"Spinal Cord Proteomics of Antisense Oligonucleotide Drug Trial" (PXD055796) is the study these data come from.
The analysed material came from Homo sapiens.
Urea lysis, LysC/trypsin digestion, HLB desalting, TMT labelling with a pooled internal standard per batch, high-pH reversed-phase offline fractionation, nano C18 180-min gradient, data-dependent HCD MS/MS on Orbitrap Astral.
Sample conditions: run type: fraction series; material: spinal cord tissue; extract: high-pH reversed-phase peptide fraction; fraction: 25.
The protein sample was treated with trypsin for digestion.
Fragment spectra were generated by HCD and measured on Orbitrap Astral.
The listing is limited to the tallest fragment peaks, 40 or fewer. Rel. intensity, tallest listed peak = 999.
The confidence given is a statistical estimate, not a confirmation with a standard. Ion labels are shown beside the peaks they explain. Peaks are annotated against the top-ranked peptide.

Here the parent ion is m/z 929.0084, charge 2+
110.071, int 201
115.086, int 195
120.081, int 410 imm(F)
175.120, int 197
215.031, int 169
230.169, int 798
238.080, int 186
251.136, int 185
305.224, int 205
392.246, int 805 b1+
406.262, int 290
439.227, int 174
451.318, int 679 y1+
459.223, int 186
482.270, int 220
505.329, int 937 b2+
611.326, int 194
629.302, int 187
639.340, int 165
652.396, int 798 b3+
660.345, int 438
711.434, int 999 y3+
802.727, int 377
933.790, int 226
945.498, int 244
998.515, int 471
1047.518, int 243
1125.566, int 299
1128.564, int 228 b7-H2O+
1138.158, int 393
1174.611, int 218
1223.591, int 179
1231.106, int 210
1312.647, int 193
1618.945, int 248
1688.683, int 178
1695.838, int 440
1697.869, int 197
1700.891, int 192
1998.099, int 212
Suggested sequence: [TMTpro]-SIFFESMPYK[TMTpro]
Match probability: 98%
Could also be: -
Modified residues: a TMTpro tag on the N-terminus and a TMTpro tag on K10
Formula: C76[13C]14H135N13[15N]4O22S
Calculated mass: 1856.0039 Da
Mass error: -0.9 ppm
Intensity explained: 36%
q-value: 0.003
Neutral mass: 1856.002 Da
Residues whose order the peaks leave open: F4-M7, P8-Y9